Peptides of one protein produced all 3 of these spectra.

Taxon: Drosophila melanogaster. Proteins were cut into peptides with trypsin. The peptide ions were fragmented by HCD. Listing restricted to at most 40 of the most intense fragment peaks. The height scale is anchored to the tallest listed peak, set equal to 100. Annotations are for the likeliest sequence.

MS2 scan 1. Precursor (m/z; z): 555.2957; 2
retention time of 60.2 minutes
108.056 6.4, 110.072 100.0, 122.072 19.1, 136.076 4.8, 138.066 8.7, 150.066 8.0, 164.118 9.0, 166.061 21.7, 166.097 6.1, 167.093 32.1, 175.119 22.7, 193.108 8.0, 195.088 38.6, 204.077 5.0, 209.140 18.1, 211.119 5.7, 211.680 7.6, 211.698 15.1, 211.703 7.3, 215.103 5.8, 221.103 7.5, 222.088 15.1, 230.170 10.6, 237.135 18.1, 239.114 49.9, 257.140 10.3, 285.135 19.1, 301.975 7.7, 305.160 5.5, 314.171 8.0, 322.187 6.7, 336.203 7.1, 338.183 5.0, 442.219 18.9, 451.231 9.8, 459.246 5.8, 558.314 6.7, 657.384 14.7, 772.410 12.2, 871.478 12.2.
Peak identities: 175.119 = y1 | 322.187 = y2 | 459.246 = y3 | 558.314 = y4 | 657.384 = y5 | 772.410 = y6 | 871.478 = y7 | 239.114 = b2 | 338.183 = b3 | 305.160 = y2-NH3 | 442.219 = y3-NH3 | 221.103 = b2-H2O | 211.119 = a2 | 209.140 = HV-CO internal | 215.103 = VD internal | 237.135 = HV internal | 257.140 = HF-CO internal | 285.135 = HF internal | 314.171 = VDV internal | 336.203 = VVH internal | 451.231 = HVDV internal | 110.072 = Imm-H
Putative IDs:
1. THVDVVHFR [99%]

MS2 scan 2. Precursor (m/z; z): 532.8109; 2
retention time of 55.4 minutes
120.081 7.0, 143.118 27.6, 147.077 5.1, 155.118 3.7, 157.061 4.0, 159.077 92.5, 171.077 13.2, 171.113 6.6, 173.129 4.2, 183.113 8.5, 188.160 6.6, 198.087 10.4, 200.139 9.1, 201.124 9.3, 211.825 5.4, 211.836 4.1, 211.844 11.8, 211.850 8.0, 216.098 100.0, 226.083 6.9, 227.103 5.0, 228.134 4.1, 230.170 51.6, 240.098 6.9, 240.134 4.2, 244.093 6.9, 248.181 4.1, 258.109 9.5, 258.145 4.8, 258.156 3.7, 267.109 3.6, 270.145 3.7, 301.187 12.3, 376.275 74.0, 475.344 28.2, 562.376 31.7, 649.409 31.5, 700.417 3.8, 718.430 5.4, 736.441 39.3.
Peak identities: 376.275 = y1 | 475.344 = y2 | 562.376 = y3 | 649.409 = y4 | 736.441 = y5 | 159.077 = b2 | 216.098 = b3 | 718.430 = y5-H2O | 198.087 = b3-H2O | 143.118 = GL-CO internal | 171.113 = GL internal | 173.129 = LS-CO internal | 183.113 = LS-H2O internal | 201.124 = LS internal | 228.134 = GGL internal | 240.134 = GLS-H2O internal | 258.145 = GLS internal | 230.170 = intact tag
Putative IDs:
1. TGGLSSSVK(tmt) [99%]

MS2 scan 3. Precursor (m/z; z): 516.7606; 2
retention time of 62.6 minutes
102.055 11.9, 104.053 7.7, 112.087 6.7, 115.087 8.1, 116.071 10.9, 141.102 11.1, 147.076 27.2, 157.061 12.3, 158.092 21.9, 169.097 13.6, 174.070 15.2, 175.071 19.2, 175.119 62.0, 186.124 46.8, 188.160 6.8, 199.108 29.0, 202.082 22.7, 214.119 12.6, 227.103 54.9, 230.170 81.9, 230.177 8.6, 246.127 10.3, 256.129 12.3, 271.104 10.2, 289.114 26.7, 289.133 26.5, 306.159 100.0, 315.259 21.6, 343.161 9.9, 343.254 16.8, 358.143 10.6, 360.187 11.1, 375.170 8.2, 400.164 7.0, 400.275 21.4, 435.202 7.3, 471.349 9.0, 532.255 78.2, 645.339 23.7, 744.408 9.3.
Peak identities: 175.119 = y1 | 306.159 = y2 | 435.202 = y3 | 532.255 = y4 | 645.339 = y5 | 744.408 = y6 | 175.071 = b2 | 289.114 = b3 | 158.092 = y1-NH3 | 289.133 = y2-NH3 | 157.061 = b2-H2O | 271.104 = b3-H2O | 147.076 = a2 | 186.124 = NV-CO internal | 199.108 = PE-CO internal | 202.082 = SN internal | 214.119 = NV internal | 227.103 = PE internal | 358.143 = PEM internal | 102.055 = Imm-E | 104.053 = Imm-M | 112.087 = Imm-R-NH3
Putative IDs:
1. SSNVIPEMR [99%]

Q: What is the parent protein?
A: DNA replication licensing factor MCM4 (dpa, Q26454).

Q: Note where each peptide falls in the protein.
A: SSNVIPEMR (295-303), TGGLSSSVK (404-412), THVDVVHFR (417-425).

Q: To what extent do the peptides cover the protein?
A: 3% (27 of 866 residues).